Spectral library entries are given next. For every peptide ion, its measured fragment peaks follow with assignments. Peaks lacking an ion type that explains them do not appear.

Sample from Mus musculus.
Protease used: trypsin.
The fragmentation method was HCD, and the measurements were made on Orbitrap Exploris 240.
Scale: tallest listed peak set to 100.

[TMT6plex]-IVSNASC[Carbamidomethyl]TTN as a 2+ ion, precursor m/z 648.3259
133.043=22 "immonium C(cam)",
133.061=46 "y1",
175.108=10 "internal TT-CO",
185.092=26 "internal TT-H2O",
203.103=8 "internal TT",
216.098=8 "y2-H2O",
217.082=15 "y2-NH3",
230.170=44 "cleaved tag",
234.108=32 "y2",
273.119=7 "internal SNA",
315.259=8 "a1",
317.146=5 "y3-H2O",
343.254=26 "b1",
442.322=40 "b2",
511.342=7 "b3-H2O",
529.355=19 "b3",
615.403=8 "a4",
625.386=7 "b4-H2O",
643.397=100 "b4",
686.439=14 "a5",
714.434=81 "b5",
773.472=13 "a6",
783.455=24 "b6-H2O",
801.466=52 "b6",
933.501=19 "a7",
943.486=6 "b7-H2O",
961.495=16 "b7"
Posterior probability: 99%

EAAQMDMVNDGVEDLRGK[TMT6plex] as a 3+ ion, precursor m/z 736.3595
173.092=22 "a2",
183.076=17 "b2-H2O",
200.103=36 "internal AQ",
201.087=23 "b2",
219.080=7 "internal MD-CO",
230.170=42 "cleaved tag",
247.075=15 "internal MD",
254.113=15 "b3-H2O",
271.140=18 "internal AAQ",
272.124=8 "b3",
351.745=64 "y4²⁺",
375.133=6 "internal QMD",
376.275=21 "y1",
378.115=6 "internal MDM",
382.172=12 "b4-H2O",
400.182=6 "b4",
409.258=8 "y5²⁺",
433.297=17 "y2",
551.824=100 "y8²⁺",
572.371=6 "y3-NH3",
609.337=14 "y9²⁺",
657.846=7 "y10-NH3²⁺",
666.359=61 "y10²⁺",
702.481=17 "y4",
715.893=47 "y11²⁺",
781.413=47 "y12²⁺",
830.417=6 "y13-NH3²⁺",
838.927=60 "y13²⁺",
895.936=5 "y14-NH3²⁺",
904.447=47 "y14²⁺",
929.527=6 "y6-NH3",
959.964=11 "y15-NH3²⁺",
1102.641=9 "y8",
1217.669=6 "y9",
1314.682=8 "y10-NH3",
1331.711=12 "y10"
Posterior probability: 99%

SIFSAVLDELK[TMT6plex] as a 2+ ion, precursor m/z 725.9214
120.081=100 "immonium F",
173.128=36 "a2",
201.123=21 "b2",
230.170=37 "cleaved tag",
348.192=5 "b3",
376.276=52 "y1",
488.250=9 "b5-H2O",
489.360=23 "y2",
600.393=5 "y3-H2O",
618.403=31 "y3",
733.428=34 "y4",
846.513=38 "y5",
945.583=21 "y6",
1016.625=5 "y7",
1103.650=8 "y8"
Posterior probability: 99%